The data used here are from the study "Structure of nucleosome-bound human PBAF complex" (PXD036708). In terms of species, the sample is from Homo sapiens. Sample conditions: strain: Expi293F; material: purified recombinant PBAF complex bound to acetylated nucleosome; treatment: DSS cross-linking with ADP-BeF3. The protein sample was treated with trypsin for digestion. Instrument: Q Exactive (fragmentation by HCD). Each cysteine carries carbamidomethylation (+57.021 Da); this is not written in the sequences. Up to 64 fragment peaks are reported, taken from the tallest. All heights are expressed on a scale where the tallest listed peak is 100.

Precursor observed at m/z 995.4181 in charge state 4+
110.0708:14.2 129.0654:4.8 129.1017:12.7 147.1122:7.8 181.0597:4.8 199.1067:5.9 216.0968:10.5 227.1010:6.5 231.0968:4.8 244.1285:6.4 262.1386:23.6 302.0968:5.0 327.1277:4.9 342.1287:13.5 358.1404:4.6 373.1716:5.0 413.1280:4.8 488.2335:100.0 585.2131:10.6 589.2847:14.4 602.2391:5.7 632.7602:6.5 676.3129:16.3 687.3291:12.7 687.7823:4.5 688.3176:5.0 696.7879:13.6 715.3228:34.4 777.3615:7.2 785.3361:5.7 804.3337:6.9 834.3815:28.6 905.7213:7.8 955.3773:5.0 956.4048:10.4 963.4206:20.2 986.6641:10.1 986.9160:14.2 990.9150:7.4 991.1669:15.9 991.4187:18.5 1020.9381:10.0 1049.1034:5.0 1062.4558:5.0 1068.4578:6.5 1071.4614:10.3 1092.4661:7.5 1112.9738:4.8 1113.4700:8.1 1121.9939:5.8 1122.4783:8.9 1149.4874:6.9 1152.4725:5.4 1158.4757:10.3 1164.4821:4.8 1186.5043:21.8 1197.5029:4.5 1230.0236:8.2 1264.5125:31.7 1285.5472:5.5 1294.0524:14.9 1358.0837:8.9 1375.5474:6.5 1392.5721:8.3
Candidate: KDDENIPMETEETHLEETTESQQN(+0.98)GEEGTSTPEDK
Reliability: 99%
Molecular formula: C159H248N42O75S | Monoisotopic mass: 3977.6604 Da | Intensity explained: 84% | Backbone bonds with an ion: 19 of 34 | Protein match: SWI/SNF-related matrix-associated actin-dependent regulator of chromatin subfamily E member 1 (SMARCE1, Q969G3) | Precursor neutral mass: 3977.643 Da
Annotated peaks: y1+ 147.1122, y2+ 262.1386, y4+ 488.2335, y5+ 589.2847, y6+ 676.3129, y7+ 777.3615, y8+ 834.3815, y9+ 963.4206, y10+ 1092.4661, y11+ 1149.4874, y12+ 1264.5125, y12++ 632.7602, y13+ 1392.5721, y13++ 696.7879, y15++ 804.3337, b2+ 244.1285, b5+ 602.2391, b6+ 715.3228, b17++ 1020.9381, b18++ 1071.4614, b20++ 1186.5043, b21++ 1230.0236, b22++ 1294.0524, b23++ 1358.0837, b23+++ 905.7213, b27+++ 1049.1034, b31+++ 1164.4821, y1-H2O+ 129.1017, y3-H2O+ 373.1716, y13-NH3+ 1375.5474, y13-H2O++ 687.7823, b2-NH3+ 227.1010, b3-NH3+ 342.1287, b5-NH3+ 585.2131, b18-H2O++ 1062.4558, b19-H2O++ 1112.9738, b19-NH3++ 1113.4700, a6+ 687.3291, parent-H2O++++ 990.9150, parent-NH3++++ 991.1669, internal TP 199.1067, internal SQ 216.0968, internal ET 231.0968, internal N(+0.98)GE 302.0968, internal PME 358.1404, imm(H) 110.0708, parent-NH3++++ isotope 991.4187